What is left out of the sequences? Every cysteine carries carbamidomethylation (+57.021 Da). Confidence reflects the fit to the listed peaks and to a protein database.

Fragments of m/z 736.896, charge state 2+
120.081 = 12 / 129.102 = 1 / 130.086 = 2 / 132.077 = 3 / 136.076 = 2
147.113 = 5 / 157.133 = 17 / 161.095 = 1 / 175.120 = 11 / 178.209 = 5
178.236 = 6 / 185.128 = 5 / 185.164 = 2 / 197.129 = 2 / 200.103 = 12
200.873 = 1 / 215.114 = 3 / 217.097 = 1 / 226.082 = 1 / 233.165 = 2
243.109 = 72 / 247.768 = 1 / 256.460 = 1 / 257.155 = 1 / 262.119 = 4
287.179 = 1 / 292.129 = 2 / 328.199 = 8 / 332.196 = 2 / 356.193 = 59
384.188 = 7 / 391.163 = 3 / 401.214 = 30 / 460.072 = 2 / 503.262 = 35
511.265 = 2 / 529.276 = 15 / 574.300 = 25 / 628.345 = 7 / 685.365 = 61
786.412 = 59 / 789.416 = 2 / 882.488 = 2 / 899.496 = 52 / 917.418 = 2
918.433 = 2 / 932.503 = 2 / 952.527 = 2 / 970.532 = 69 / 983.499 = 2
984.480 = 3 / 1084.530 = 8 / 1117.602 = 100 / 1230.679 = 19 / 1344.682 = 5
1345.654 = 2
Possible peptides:
#1 [+43.0058]-AQIFALTGVQPER [0.90]
Modified residues: carbamylation on the N-terminus | Molecular formula: C65H105N19O20 | Theoretical neutral mass: 1471.7783 Da | Explained intensity: 88% | Bond coverage: 10 of 12 | Measured neutral mass: 1471.777 Da | Stretches of unproven order: A1-Q2, P11-E12
Marked peaks:
- 175.120: y1
- 401.214: y3
- 529.276: y4
- 628.345: y5
- 685.365: y6
- 786.412: y7
- 899.496: y8
- 970.532: y9
- 1117.602: y10
- 1230.679: y11
- 243.109: b2
- 356.193: b3
- 503.262: b4
- 574.300: b5
- 384.188: y3-NH3
- 511.265: y4-H2O
- 952.527: y9-H2O
- 226.082: b2-NH3
- 215.114: a2
- 328.199: a3
- 157.133: int. AL-CO
- 185.128: int. AL
- 332.196: int. IFA
- 120.081: imm F

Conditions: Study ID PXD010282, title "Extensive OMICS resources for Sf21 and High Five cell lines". Organisms in this study: Spodoptera frugiperda and Trichoplusia ni. Conditions of this sample: strain: High Five; material: cells; extract: tryptic peptides, high pH reversed-phase prefractionated; method: MaxQuant Andromeda peak list, HCD FTMS. The proteins underwent trypsin digestion. Multiply charged fragments may be listed at their singly charged m/z, since the data were charge-deconvoluted.